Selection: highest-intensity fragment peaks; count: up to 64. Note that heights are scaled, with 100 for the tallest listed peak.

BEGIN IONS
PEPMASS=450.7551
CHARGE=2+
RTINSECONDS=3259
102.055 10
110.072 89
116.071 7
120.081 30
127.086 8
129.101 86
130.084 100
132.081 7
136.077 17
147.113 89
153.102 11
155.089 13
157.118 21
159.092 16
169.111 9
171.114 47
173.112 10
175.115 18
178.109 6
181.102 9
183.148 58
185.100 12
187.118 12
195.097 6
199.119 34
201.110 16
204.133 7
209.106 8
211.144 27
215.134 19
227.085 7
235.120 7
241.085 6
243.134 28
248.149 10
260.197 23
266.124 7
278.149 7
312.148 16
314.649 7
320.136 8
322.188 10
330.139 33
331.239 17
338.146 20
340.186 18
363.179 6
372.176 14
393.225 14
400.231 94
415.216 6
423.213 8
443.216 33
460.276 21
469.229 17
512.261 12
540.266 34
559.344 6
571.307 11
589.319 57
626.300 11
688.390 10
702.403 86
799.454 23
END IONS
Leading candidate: TPLEEAIK
Estimated probability: 80%
Next best: TPIEEAIK (20%)
Observed mass: 899.496 Da
Interpreted peaks, taking the likeliest candidate:
102.06  imm. E
129.10  y1-H2O
130.08  y1-NH3
147.11  y1
171.11  a2
260.20  y2
340.19  internal PLE
372.18  internal LEE
400.23  y7^2
443.22  internal LEEA
460.28  y4
469.23  internal PLEE
540.27  internal PLEEA
571.31  y5-H2O
589.32  y5
702.40  y6
799.45  y7

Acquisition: organism=Campylobacter jejuni subsp. jejuni 81116. The sample: strain: 81116; genome: CP000814; material: cells; extract: periplasmic proteins (osmotic shock, TCA precipitation); medium: BHI with 5% fetal bovine serum; time: 16-18 h; setting: microaerobic, 37 °C. Cleavage enzyme: trypsin. Spectra were acquired on Q Exactive.